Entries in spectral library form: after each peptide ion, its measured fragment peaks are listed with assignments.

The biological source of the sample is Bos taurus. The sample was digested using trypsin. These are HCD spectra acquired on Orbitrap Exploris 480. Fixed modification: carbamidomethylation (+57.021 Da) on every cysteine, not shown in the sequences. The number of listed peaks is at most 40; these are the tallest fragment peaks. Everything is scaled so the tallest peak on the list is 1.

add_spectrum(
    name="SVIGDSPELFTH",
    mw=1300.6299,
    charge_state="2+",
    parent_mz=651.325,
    ions=[(120.081,1.000,"imm F"),(343.234,0.787),(159.113,0.642,"a2"),(539.355,0.461),(129.102,0.424),(614.324,0.366),(147.113,0.350),(202.082,0.319),(187.108,0.319,"b2"),(110.071,0.314,"imm H"),(1002.451,0.266,"y9"),(207.113,0.257),(217.097,0.219),(638.424,0.219),(197.128,0.207),(743.374,0.206,"y6"),(959.461,0.196),(130.086,0.192),(136.076,0.186),(173.128,0.184),(183.149,0.178),(183.113,0.175),(201.123,0.175),(156.077,0.175,"y1"),(169.133,0.174),(937.570,0.173),(1259.608,0.173),(211.144,0.171),(737.492,0.167),(257.124,0.159,"y2"),(346.140,0.156),(745.366,0.155),(235.107,0.144),(175.119,0.143),(201.087,0.140),(866.535,0.139),(294.181,0.135),(227.103,0.133),(217.082,0.126),(404.193,0.123,"y3")]
)
Reliability: 98%

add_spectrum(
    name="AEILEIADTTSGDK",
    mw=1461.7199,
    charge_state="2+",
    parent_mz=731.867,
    ions=[(201.087,1.000,"b2"),(1036.479,0.802,"y10"),(794.353,0.800,"y8"),(907.437,0.729,"y9"),(314.171,0.630,"b3"),(1149.563,0.574,"y11"),(723.315,0.338,"y7"),(608.288,0.292,"y6"),(173.092,0.274,"a2"),(243.134,0.234,"int. EI"),(129.102,0.207,"y1-H2O"),(199.180,0.200,"int. IL-CO"),(406.193,0.195,"y4"),(136.076,0.173),(215.139,0.166,"int. EI-CO"),(507.241,0.160,"y5"),(110.071,0.159),(120.081,0.156),(427.255,0.155,"b4"),(1018.469,0.152,"y10-H2O"),(227.175,0.150,"int. IL"),(443.214,0.142),(356.218,0.141,"int. EIL"),(556.297,0.129,"b5"),(185.165,0.128),(147.113,0.126,"y1"),(175.119,0.126),(1262.649,0.109,"y12"),(319.161,0.106,"y3"),(286.176,0.093,"a3"),(201.123,0.083),(143.118,0.076),(173.128,0.070),(130.086,0.068,"y1-NH3"),(895.343,0.063),(356.160,0.062),(204.087,0.061),(925.399,0.061),(599.380,0.060),(155.081,0.059)]
)
Reliability: 99%